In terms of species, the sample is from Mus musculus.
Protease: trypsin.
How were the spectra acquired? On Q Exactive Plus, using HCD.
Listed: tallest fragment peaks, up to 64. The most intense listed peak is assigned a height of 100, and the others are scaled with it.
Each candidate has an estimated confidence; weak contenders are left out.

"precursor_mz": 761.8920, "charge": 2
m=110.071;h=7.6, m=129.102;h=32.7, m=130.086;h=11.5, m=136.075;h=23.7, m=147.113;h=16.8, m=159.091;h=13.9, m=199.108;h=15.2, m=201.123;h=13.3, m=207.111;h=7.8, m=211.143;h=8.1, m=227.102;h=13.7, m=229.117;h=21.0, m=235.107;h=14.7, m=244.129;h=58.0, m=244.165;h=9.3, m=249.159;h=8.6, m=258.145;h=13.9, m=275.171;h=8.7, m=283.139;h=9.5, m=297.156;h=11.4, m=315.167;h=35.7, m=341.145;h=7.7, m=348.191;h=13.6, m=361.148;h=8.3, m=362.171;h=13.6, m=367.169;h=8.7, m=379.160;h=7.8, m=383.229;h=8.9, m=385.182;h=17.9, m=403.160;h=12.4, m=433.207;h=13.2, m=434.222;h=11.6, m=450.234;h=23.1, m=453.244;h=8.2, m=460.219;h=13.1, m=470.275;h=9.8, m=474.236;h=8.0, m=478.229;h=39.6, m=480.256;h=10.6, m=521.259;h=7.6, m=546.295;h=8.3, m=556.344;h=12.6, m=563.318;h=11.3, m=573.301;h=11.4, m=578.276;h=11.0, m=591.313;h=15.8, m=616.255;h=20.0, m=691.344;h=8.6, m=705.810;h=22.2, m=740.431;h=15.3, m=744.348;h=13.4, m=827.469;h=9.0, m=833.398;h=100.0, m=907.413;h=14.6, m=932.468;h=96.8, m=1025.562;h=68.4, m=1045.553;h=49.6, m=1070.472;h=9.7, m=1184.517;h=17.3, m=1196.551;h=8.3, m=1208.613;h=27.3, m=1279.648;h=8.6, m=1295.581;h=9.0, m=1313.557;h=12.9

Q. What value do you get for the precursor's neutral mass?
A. Applying (m/z − 1.00728) × 2 yields 1521.769 Da.

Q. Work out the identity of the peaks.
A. {"y1": 147.113, "y4": 434.222, "y5": 521.259, "y6": 578.276, "y9": 833.398, "y10": 932.468, "y11": 1045.553, "y12": 1208.613, "y13": 1279.648, "b3": 244.129, "b4": 315.167, "b5": 478.229, "b6": 591.313, "y1-H2O": 129.102, "y1-NH3": 130.086, "y8-H2O": 744.348, "b4-H2O": 297.156, "b5-H2O": 460.219, "b6-H2O": 573.301, "a5": 450.234, "a6": 563.318, "int. AY-CO": 207.111, "int. AY": 235.107, "int. AYI": 348.191, "imm(Y)": 136.075}

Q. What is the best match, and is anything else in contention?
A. SGVAYIVAPSGSTADK (almost certain)
Likely interfering peptide: LPENYTDETWQK [z=2] - b2 211.143, y2 275.171, y5 691.344, y7 907.413, y8 1070.472, y9 1184.517, y10 1313.557